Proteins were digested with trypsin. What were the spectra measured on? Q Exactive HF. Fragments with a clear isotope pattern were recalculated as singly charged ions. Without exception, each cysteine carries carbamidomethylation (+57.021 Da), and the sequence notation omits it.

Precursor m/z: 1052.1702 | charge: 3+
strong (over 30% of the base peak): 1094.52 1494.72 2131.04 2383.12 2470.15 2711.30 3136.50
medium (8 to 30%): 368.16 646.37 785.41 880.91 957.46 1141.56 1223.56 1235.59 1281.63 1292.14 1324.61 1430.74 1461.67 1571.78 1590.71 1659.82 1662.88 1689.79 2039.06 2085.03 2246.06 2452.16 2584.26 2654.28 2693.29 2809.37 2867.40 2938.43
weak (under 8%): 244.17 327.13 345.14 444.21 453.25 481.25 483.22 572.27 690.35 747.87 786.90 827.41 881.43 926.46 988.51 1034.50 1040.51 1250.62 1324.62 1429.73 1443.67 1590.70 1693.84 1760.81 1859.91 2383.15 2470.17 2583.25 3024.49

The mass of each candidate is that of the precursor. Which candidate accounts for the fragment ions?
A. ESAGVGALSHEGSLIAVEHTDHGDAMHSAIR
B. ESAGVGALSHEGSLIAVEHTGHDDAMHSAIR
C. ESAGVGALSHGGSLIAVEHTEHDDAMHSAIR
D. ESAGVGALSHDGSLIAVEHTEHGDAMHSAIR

D, namely ESAGVGALSHDGSLIAVEHTEHGDAMHSAIR. Ion types: b and y; matched: 17 for A, 15 for B, 14 for C and 25 for D.

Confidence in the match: near certain
Peak labels: 327.13 -> b4-H2O | 345.14 -> b4 | 444.21 -> b5 | 483.22 -> b6-H2O | 572.27 -> b7 | 785.41 -> y7 | 880.91 -> y16(2+) | 957.46 -> y9 | 1094.52 -> y10 | 1223.56 -> y11 | 1235.59 -> y23(2+) | 1281.63 -> b14 | 1324.61 -> y12 | 1443.67 -> y13-H2O | 1461.67 -> y13 | 1590.71 -> y14 | 1689.79 -> y15 | 1693.84 -> b18 | 1760.81 -> y16 | 2131.04 -> y20 | 2246.06 -> y21 | 2383.12 -> y22 | 2452.16 -> y23-H2O | 2470.15 -> y23 | 2583.25 -> y24 | 2654.28 -> y25 | 2693.29 -> y26-H2O | 2711.30 -> y26 | 2867.40 -> y28 | 2938.43 -> y29